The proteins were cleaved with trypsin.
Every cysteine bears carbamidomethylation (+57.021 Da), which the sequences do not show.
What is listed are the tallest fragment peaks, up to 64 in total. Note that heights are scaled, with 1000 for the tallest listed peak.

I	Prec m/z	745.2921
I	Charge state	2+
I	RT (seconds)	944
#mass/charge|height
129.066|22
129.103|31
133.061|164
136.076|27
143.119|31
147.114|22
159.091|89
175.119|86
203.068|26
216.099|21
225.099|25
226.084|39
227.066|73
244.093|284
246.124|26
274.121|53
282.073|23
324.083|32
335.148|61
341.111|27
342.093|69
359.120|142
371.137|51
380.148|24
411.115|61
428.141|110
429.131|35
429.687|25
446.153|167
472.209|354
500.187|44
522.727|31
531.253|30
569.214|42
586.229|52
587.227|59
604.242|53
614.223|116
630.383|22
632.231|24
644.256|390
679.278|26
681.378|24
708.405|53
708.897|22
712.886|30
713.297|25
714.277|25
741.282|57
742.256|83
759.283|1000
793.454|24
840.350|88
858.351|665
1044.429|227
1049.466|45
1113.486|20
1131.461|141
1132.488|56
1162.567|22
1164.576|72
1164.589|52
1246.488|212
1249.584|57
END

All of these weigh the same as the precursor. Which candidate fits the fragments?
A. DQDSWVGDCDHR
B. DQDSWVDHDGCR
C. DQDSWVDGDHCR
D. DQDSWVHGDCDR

Answer C: DQDSWVDGDHCR. Matched b and y ions stand at 14 for A, 15 for B, 17 for C and 13 for D.

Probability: 99%
Interpreted peaks: {"159.091": "imm W", "175.119": "y1", "203.068": "internal DS", "216.099": "a2", "226.084": "b2-H2O", "227.066": "b2-NH3", "244.093": "b2", "246.124": "internal SW-CO", "274.121": "internal SW", "335.148": "y2", "341.111": "b3-H2O", "342.093": "b3-NH3", "359.120": "b3", "371.137": "y6-H2O++", "380.148": "y6++", "428.141": "b4-H2O", "429.131": "b4-NH3", "429.687": "y7++", "446.153": "b4", "472.209": "y3", "522.727": "y8++", "587.227": "y4", "614.223": "b5-H2O", "632.231": "b5", "644.256": "y5", "713.297": "b6-H2O", "714.277": "b6-NH3", "741.282": "y6-H2O", "742.256": "y6-NH3", "759.283": "y6", "840.350": "y7-H2O", "858.351": "y7", "1044.429": "y8", "1131.461": "y9", "1246.488": "y10"}